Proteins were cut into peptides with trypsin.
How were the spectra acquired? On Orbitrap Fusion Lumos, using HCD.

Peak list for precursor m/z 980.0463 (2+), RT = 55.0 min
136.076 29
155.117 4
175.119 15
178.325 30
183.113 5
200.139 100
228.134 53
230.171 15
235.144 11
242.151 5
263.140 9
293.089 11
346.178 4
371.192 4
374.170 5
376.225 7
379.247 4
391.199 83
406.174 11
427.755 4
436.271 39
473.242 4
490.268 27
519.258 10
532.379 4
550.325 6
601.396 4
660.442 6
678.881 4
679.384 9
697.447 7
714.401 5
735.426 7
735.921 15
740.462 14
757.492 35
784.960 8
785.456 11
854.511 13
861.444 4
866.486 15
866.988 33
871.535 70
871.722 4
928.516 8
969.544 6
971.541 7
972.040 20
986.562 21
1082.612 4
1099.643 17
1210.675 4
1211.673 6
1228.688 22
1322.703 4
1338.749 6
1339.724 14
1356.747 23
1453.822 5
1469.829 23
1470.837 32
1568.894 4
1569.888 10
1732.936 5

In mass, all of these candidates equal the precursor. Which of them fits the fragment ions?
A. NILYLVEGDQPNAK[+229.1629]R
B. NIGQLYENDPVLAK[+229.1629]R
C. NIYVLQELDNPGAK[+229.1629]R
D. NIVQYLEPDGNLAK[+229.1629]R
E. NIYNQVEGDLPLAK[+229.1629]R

Answer: C

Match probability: 99%
Interpreted peaks: {"200.139": "a2", "391.199": "b3", "871.535": "y6", "228.134": "b2", "757.492": "y5", "1470.837": "y11 M+1", "136.076": "imm Y", "490.268": "b4", "1356.747": "y10", "1469.829": "y11", "1228.688": "y9", "986.562": "y7", "1099.643": "y8", "230.171": "tag ion", "175.119": "y1", "866.486": "y13(2+)", "1339.724": "y10-NH3", "740.462": "y5-NH3", "854.511": "y6-NH3", "785.456": "y12(2+) M+1", "235.144": "YV-CO internal", "263.140": "YV internal", "784.960": "y12(2+)", "735.426": "y11(2+)", "376.225": "IYV internal", "971.541": "precursor-NH3(2+)", "550.325": "y8(2+)", "660.442": "y4", "969.544": "y7-NH3", "1211.673": "y9-NH3", "1338.749": "y10-H2O", "374.170": "b3-NH3", "242.151": "LQ internal", "532.379": "y2", "1568.894": "y12", "678.881": "y10(2+)", "1082.612": "y8-NH3", "371.192": "LQE internal", "1210.675": "y9-H2O", "473.242": "b4-NH3"}